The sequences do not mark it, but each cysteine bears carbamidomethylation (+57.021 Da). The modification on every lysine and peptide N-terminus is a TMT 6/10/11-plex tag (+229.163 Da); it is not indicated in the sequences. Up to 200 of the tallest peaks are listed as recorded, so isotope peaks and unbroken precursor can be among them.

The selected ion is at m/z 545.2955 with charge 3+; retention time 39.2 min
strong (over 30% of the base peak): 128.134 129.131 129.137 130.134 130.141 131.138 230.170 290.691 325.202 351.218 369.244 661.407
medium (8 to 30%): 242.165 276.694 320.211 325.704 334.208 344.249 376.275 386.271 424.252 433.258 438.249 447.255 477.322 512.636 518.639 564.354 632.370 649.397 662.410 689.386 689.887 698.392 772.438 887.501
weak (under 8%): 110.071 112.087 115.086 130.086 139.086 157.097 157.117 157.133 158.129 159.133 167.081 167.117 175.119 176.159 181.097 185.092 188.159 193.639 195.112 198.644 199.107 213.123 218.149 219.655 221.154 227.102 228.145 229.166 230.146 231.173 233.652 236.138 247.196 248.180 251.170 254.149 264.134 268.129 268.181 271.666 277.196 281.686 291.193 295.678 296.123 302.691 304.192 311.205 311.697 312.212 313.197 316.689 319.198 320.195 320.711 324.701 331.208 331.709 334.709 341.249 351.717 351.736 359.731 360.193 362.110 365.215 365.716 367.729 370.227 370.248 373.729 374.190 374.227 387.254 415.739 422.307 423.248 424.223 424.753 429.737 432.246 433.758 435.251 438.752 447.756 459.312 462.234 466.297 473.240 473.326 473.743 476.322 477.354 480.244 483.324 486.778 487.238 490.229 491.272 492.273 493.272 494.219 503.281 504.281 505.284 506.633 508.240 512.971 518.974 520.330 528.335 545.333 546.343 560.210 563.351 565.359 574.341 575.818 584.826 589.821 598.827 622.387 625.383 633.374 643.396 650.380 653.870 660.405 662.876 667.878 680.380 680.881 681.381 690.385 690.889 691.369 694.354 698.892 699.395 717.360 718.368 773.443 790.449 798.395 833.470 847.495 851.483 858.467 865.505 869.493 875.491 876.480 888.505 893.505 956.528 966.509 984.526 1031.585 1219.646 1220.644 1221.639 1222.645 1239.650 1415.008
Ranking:
1) RPPS(ph)PEPSTK (confident, 99%)
PTMs: phosphorylation on S4 | Calculated monoisotopic mass: 1632.8642 Da | Error: +0.3 ppm | From protein: Spectrin beta chain, non-erythrocytic 1 (SPTBN1, Q01082) | Location: 2099-2108 | Organism: Homo sapiens | Precursor neutral mass: 1632.865 Da | Order taken from the database: none
Fragment ions: 325.202: b4-H3PO4^2+, 130.134: reporter ion, 661.407: y4, 129.131: reporter ion, 131.138: reporter ion, 130.141: reporter ion, 128.134: reporter ion, 129.137: reporter ion, 230.170: whole tag, 290.691: b3^2+, 564.354: y3, 477.322: y2, 376.275: y1, 386.271: b1, 512.636: precursor-H3PO4^3+, 887.501: y6, 242.165: b2^2+, 772.438: y5-H2O, 662.410: y4 13C, 649.397: b4-H3PO4, 325.704: b4-H3PO4^2+ 13C, 438.249: b6-H3PO4^2+, 167.081: int PS-H2O, 331.208: y4^2+, 227.102: int PE, 199.107: int PE-CO, 233.652: b2-NH3^2+, 157.097: int PS-CO, 643.396: y4-H2O, 466.297: b2-NH3, 373.729: b5-H3PO4^2+, 185.092: int PS, 875.491: b6-H3PO4, 790.449: y5, 291.193: b3^2+ 13C, 512.971: precursor-H3PO4^3+ 13C, 193.639: b1^2+, 565.359: y3 13C, 563.351: b3-NH3, 888.505: y6 13C, 438.752: b6-H3PO4^2+ 13C, 546.343: y3-H2O, 575.818: y9-H3PO4^2+, 374.190: b4^2+, 195.112: int PP, 435.251: y6-H2O^2+, 362.110: int PPS(ph), 956.528: y7-H3PO4, 459.312: y2-H2O, 487.238: b6^2+, 112.087: Imm-R-NH3, 483.324: b2, 231.173: whole tag 13C, 869.493: y6-H2O, 773.443: y5-H2O 13C, 167.117: int PP-CO, 374.227: b5-H3PO4^2+ 13C, 331.709: y4^2+ 13C, 486.778: b7-H3PO4^2+, 281.686: b3-H2O^2+

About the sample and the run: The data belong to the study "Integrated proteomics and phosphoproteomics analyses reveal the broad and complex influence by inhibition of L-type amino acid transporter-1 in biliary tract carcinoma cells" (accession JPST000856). Taxon: Homo sapiens. Sample conditions: strain: KKU-100; material: biliary tract cancer cells; extract: IMAC phosphopeptide enrichment. The protease used was trypsin. Acquisition was done on Q Exactive.